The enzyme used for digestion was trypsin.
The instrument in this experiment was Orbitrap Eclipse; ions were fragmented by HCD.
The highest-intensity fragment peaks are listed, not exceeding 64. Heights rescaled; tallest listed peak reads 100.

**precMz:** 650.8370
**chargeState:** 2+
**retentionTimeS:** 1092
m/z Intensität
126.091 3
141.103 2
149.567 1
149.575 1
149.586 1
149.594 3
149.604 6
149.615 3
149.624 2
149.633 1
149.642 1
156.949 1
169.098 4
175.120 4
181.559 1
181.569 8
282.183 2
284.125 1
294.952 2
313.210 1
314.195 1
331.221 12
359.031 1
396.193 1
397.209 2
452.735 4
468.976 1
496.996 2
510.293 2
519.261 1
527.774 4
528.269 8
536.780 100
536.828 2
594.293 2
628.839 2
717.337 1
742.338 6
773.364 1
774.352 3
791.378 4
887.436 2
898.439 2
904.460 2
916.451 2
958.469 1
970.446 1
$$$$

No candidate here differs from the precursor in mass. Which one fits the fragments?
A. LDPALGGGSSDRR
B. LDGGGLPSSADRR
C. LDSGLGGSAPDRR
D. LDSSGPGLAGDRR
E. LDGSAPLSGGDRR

Best fit: A
Matching b and y ions: 11 for A, 5 for B, 5 for C, 5 for D and 5 for E.

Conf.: 99%
Annotated peaks: int(PA-CO) = 141.103; int(PA) = 169.098; y1 = 175.120; int(PAL) = 282.183; int(DPA) = 284.125; y2-H2O = 313.210; y2-NH3 = 314.195; y2 = 331.221; y8²⁺ = 396.193; b4 = 397.209; y9²⁺ = 452.735; b5 = 510.293; y11-H2O²⁺ = 527.774; y11-NH3²⁺ = 528.269; y11²⁺ = 536.780; y12²⁺ = 594.293; y7-NH3 = 717.337; y8-H2O = 773.364; y8-NH3 = 774.352; y8 = 791.378; y9-NH3 = 887.436; y9 = 904.460; y10-NH3 = 958.469; b11 = 970.446